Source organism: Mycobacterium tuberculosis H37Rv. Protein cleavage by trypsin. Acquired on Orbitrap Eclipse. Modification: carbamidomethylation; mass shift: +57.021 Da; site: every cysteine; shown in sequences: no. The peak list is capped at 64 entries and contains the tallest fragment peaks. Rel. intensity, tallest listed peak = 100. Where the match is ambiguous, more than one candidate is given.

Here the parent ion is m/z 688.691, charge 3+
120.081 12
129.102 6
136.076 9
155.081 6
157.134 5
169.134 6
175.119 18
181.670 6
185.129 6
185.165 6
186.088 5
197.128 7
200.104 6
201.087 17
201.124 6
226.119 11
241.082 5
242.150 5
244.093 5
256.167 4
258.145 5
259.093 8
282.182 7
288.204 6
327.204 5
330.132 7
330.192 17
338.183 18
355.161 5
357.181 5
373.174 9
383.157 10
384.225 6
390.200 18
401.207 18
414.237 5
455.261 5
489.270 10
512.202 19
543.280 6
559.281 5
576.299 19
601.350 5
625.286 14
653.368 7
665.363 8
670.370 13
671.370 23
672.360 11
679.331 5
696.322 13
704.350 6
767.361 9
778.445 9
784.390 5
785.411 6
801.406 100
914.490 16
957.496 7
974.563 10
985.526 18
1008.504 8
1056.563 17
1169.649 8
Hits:
- (pyro)-QAAEELAAQLAALPQQCLR, 0.99
Modifications: cyclisation to pyroglutamate on the N-terminus
Formula: C88H146N26O29S
Share of listed intensity explained: 58%
Bond coverage: 14 of 18
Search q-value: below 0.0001
Source protein: Probable enoyl-CoA hydratase EchA5 (Enoyl hydrase) (Unsaturated acyl-CoA hydratase) (Crotonase) (echA5, I6Y4E8)
Location: 186-204
Precursor neutral mass: 2063.051 Da
Stretches of unproven order: Q1-E4, Q16-C17
Peak annotations:
120.081 12 none
129.102 6 none
136.076 9 none
155.081 6 a2
157.134 5 internal LA-28
169.134 6 none
175.119 18 y1
181.670 6 none
185.129 6 internal LA
185.165 6 none
186.088 5 none
197.128 7 none
200.104 6 internal AQ
201.087 17 internal AE
201.124 6 none
226.119 11 a3
241.082 5 internal EE-18
242.150 5 internal QL
244.093 5 none
256.167 4 internal LAA
258.145 5 none
259.093 8 internal EE
282.182 7 internal ALP
288.204 6 y2
327.204 5 none
330.132 7 internal AEE
330.192 17 none
338.183 18 none
355.161 5 a4
357.181 5 none
373.174 9 none
383.157 10 b4
384.225 6 internal LAAQ
390.200 18 none
401.207 18 y6(2+)
414.237 5 none
455.261 5 none
489.270 10 none
512.202 19 b5
543.280 6 none
559.281 5 none
576.299 19 y4
601.350 5 none
625.286 14 b6
653.368 7 none
665.363 8 none
670.370 13 none
671.370 23 none
672.360 11 none
679.331 5 none
696.322 13 b7
704.350 6 y5
767.361 9 b8
778.445 9 none
784.390 5 none
785.411 6 none
801.406 100 y6
914.490 16 y7
957.496 7 none
974.563 10 none
985.526 18 y8
1008.504 8 b10
1056.563 17 y9
1169.649 8 y10